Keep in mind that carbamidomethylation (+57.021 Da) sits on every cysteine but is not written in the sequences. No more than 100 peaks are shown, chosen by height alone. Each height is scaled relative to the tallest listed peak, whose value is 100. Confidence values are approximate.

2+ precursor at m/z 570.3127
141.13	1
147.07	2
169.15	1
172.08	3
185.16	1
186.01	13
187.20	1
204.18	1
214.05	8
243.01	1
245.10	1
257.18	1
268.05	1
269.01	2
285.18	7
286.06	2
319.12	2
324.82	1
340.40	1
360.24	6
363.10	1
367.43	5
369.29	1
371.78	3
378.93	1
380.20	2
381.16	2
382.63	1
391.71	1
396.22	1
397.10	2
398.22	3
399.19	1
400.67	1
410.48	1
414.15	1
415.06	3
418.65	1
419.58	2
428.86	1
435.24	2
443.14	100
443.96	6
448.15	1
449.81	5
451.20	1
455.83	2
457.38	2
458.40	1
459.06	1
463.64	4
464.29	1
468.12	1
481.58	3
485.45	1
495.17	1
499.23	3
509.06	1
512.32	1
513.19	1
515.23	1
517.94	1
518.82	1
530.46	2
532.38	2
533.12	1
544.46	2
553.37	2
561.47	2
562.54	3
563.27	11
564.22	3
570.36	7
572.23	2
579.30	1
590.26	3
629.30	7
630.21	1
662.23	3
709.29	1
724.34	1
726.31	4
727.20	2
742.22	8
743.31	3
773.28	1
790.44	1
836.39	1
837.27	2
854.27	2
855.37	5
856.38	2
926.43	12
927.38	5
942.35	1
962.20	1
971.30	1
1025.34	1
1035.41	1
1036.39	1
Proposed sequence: NVAILGHSGSGK, confident, 99%
Modifications: none | Formula: C48H82N16O16 | Explained intensity: 21% | Cleavages seen: 4 of 11 | From protein: Translation elongation factor G (HMPREF0389_01086, D6GQW0) | Residues: 11-22 | Organism: Filifactor alocis | Observed mass: 1138.611 Da | Order not fixed by the main ion series: N1-V2, G6-K12
What each peak is:
m/z 186.01: a(2)+ or y(2)-H2O+
m/z 926.43: y(10)+
m/z 214.05: b(2)+
m/z 629.30: y(7)+
m/z 285.18: b(3)+
m/z 855.37: y(9)+
m/z 927.38: y(10)+ 13C
m/z 398.22: b(4)+
m/z 371.78: y(8)++
m/z 380.20: b(4)-H2O+
m/z 856.38: y(9)+ 13C
m/z 630.21: y(7)+ 13C
m/z 399.19: b(4)+ 13C

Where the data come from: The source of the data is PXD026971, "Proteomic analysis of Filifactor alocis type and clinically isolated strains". The sample was sourced from Filifactor alocis. Recorded for this sample: material: cells; medium: fastidious anaerobe agar; time: 3 days; extract: tryptic digest (PreOmics iST). Digestion of the proteins employed trypsin. Fragmentation by HCD; spectra measured on Orbitrap Fusion. Expect fragment mass errors of up to 0.5 m/z.